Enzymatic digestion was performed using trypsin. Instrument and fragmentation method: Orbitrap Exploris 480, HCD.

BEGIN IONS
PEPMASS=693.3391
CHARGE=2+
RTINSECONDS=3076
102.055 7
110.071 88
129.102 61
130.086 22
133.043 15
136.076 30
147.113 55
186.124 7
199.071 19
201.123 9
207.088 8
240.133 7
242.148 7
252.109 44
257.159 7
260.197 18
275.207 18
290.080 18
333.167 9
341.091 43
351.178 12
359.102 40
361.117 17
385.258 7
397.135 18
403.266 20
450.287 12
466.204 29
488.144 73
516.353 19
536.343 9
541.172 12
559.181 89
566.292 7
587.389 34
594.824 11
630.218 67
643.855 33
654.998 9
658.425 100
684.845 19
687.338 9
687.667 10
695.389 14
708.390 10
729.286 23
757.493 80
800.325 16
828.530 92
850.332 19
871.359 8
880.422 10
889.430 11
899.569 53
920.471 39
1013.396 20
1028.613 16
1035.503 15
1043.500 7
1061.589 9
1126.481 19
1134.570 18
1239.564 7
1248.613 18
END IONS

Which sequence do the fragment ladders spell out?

Precursor at m/z 693.3391 and 2+, hence neutral mass 1384.664 Da.

y series, C-terminal residue first, counted from water plus a proton (19.018):
y1 147.113: +128.095 = K
y2 260.197: +113.084 = L/I
y4 536.343: +276.146 = maybe L/I + Y; order not shown
y6 708.390: +172.047 = maybe D + G; order not shown
y8 920.471: +212.081 = maybe D + P; order not shown
y9 1035.503: +115.032 = D
y10 1134.570: +99.067 = V
y11 1248.613: +114.043 = N
What is left from the last y ion to MH+: 137.06 = H

Reading from the N-terminal end, the b series starts at a proton (1.007):
b2 252.109: +251.102 = maybe H + N; order not shown
b3 351.178: +99.069 = V
b4 466.204: +115.026 = D
b? 850.332: +384.128 = an unassigned stretch
b? 1013.396: +163.064 = Y
b? 1126.481: +113.085 = L/I
b? 1239.564: +113.083 = L/I
End of the b ladder to MH+ - H2O: 128.10 = K

These singly charged ions give only part of the sequence: HNVD[212.081][172.047]YLLK. L = Leu or Ile.

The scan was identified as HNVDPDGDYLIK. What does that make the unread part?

212.081 = PD (calculated 212.080)
172.047 = GD (calculated 172.048)
The whole peptide comes to 1384.662 Da, against 1384.664 measured.

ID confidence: 0.99
Ions assigned:
147.113	y_1
260.197	y_2
536.343	y_4
708.390	y_6
920.471	y_8
1035.503	y_9
1134.570	y_10
1248.613	y_11
252.109	b_2
351.178	b_3
466.204	b_4
850.332	b_8
1013.396	b_9
1126.481	b_10
1239.564	b_11
129.102	y_1-H2O
130.086	y_1-NH3
333.167	b_3-H2O
110.071	imm H
136.076	imm Y